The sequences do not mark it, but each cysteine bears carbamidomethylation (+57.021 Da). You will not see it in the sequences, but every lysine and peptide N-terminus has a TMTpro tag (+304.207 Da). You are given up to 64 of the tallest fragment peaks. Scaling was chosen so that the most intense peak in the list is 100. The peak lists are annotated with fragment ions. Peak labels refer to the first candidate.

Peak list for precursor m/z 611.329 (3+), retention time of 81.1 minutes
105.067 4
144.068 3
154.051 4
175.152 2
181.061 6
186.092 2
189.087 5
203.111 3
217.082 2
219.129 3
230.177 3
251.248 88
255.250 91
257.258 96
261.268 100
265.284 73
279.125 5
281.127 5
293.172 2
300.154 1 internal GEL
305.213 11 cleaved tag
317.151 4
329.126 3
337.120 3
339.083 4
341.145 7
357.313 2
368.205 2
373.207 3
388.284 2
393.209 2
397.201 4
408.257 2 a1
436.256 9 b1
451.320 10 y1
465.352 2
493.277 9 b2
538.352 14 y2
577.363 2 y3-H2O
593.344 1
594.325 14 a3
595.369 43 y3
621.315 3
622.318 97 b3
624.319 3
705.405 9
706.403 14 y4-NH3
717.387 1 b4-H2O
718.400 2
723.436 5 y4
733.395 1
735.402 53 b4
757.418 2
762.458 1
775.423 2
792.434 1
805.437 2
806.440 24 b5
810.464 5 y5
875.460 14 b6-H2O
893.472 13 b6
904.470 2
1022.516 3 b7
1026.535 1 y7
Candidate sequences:
#1 MGELASESQGSK - 99%
Modified residues: only the fixed ones | Monoisotopic mass: 1830.9643 Da | Backbone bonds with an ion: 11 of 11 | Measured neutral mass: 1830.965 Da | Residues whose order the peaks leave open: none

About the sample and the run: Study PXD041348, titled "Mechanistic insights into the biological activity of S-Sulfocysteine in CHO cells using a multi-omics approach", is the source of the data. Sample origin: Cricetulus griseus. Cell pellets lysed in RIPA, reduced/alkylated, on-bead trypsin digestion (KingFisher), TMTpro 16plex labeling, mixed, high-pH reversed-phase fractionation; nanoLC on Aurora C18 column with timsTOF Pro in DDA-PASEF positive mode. The sample: run type: fraction series; strain: CHO-K1 GS; material: cells; extract: tryptic peptides, high pH reversed-phase fraction; fraction: fraction 2. The sample was digested using trypsin. Measured on timsTOF Pro.